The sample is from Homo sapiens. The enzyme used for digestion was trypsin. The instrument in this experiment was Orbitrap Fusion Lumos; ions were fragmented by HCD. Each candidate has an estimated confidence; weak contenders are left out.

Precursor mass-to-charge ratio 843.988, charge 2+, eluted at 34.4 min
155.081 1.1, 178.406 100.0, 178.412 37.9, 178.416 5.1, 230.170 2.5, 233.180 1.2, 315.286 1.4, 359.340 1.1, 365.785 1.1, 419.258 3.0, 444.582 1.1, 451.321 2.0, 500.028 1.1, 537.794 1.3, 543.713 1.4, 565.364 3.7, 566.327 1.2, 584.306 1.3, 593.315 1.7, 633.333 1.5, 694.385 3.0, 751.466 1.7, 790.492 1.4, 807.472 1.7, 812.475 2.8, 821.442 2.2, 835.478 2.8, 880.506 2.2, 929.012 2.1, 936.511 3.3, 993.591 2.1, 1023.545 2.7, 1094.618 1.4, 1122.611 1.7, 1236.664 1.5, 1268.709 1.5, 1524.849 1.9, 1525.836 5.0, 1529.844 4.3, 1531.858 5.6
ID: [TMTpro]-NFQLESVNK[TMTpro], 99%
Molecular formula: C63[13C]14H125N15[15N]4O22
Intensity explained: 16%
Cleavages seen: 8 of 8
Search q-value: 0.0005
Protein: Golgi membrane protein 1 (GOLM1, Q8NBJ4)
Position in protein: 89-97
Protein's organism: Homo sapiens
Fragment ions:
m/z 419.26: b1
m/z 451.32: y1
m/z 565.36: y2
m/z 566.33: b2
m/z 694.39: b3
m/z 751.47: y4
m/z 807.47: b4
m/z 835.48: precursor-NH3++
m/z 880.51: y5
m/z 936.51: b5
m/z 993.59: y6
m/z 1023.55: b6
m/z 1094.62: a7
m/z 1122.61: b7
m/z 1236.66: b8
m/z 1268.71: y8